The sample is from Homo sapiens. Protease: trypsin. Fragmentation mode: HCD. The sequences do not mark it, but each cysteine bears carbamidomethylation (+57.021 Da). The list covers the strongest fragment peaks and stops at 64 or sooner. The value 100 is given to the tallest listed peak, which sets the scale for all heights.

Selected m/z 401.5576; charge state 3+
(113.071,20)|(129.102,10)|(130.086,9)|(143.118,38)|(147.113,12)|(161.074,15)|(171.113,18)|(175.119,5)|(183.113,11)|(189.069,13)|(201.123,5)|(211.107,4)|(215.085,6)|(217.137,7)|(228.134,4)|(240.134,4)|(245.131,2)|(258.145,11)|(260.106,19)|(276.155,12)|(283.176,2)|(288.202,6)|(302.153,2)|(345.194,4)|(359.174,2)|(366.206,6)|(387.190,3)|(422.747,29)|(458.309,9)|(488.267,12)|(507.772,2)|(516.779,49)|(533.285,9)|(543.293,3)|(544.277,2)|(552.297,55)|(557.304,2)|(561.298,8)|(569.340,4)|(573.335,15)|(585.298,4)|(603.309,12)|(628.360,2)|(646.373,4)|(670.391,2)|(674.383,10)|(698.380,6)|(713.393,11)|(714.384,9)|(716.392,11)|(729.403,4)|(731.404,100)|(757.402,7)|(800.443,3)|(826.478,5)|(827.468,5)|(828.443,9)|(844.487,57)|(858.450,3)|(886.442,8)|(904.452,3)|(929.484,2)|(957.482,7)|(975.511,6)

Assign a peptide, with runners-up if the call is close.
#1 VAGMLGLREEK (0.99)

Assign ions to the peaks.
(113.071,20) ?|(129.102,10) y1-18|(130.086,9) y1-17|(143.118,38) a2|(147.113,12) y1|(161.074,15) internal GM-28|(171.113,18) b2|(175.119,5) ?|(183.113,11) ?|(189.069,13) internal GM|(201.123,5) ?|(211.107,4) ?|(215.085,6) ?|(217.137,7) internal ML-28|(228.134,4) b3|(240.134,4) ?|(245.131,2) internal ML|(258.145,11) y2-18|(260.106,19) internal AGM|(276.155,12) y2|(283.176,2) ?|(288.202,6) ?|(302.153,2) internal GML|(345.194,4) ?|(359.174,2) b4|(366.206,6) y6^2+|(387.190,3) y3-18|(422.747,29) y7^2+|(458.309,9) ?|(488.267,12) y8^2+|(507.772,2) y9-18^2+|(516.779,49) y9^2+|(533.285,9) ?|(543.293,3) y4-18|(544.277,2) y4-17|(552.297,55) y10^2+|(557.304,2) ?|(561.298,8) y4|(569.340,4) ?|(573.335,15) ?|(585.298,4) ?|(603.309,12) ?|(628.360,2) ?|(646.373,4) ?|(670.391,2) ?|(674.383,10) y5|(698.380,6) ?|(713.393,11) y6-18|(714.384,9) y6-17|(716.392,11) ?|(729.403,4) ?|(731.404,100) y6|(757.402,7) ?|(800.443,3) ?|(826.478,5) y7-18|(827.468,5) y7-17|(828.443,9) ?|(844.487,57) y7|(858.450,3) ?|(886.442,8) ?|(904.452,3) ?|(929.484,2) ?|(957.482,7) ?|(975.511,6) ?

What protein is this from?
Methyl-CpG-binding protein 2 (MECP2, P51608), residues 2 to 12.

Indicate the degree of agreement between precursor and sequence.
Error +1.7 ppm vs. calculated m/z 401.5569.

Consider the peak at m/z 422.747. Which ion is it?
At m/z 422.747 the ion is y7^2+, which denotes the last 7 residues (LGLREEK), charge 2+.